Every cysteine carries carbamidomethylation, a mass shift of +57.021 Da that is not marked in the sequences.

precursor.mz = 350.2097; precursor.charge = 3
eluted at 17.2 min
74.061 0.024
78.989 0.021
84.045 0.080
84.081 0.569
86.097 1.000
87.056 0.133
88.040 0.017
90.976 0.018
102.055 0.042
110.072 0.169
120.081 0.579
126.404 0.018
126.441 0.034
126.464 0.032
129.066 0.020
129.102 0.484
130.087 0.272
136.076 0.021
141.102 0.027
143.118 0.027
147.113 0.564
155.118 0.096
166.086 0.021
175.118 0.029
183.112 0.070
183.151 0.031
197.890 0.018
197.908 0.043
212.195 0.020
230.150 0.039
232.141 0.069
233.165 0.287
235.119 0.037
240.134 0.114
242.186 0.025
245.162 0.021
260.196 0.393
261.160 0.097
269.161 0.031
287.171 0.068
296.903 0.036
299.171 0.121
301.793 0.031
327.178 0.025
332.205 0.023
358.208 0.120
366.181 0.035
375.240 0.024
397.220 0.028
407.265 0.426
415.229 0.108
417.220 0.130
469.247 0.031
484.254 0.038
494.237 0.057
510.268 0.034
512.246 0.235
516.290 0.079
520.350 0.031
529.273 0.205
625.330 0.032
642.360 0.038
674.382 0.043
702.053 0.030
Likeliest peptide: KTGAGNIFIK (0.99)
Modifications: none; Chemical formula: C48H81N13O13; Monoisotopic mass: 1047.6077 Da; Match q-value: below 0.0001; Organism: Sordaria macrospora; Observed mass: 1047.607 Da; Stretches of unproven order: K1-T2
Annotation: 86.097: imm(L/I); 120.081: imm(F); 84.081: imm(K-NH3); 147.113: y1; 129.102: y1-H2O; 407.265: y3; 260.196: y2; 233.165: internal-IF-CO; 130.087: y1-NH3; 512.246: b6-NH3; 529.273: b6; 87.056: imm(N); 358.208: b4; 415.229: b5; 261.160: internal-IF; 287.171: b3; 674.382: y6-NH3; 230.150: b2; 642.360: b7; 625.330: b7-NH3; 520.350: y4; 269.161: b3-H2O; 397.220: b5-H2O; 242.186: y2-H2O; 74.061: y1(2+); 129.066: internal-GA

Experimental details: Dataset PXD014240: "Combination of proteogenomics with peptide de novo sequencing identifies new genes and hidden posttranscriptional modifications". This one is from Sordaria macrospora. Sample details: strain: R19027 (wild type); genotype: wild type; genome: PRJNA391581; material: mycelium; time: 7 days; medium: BMM liquid medium; method: trypsin digestion, pH 8. The proteins underwent trypsin digestion.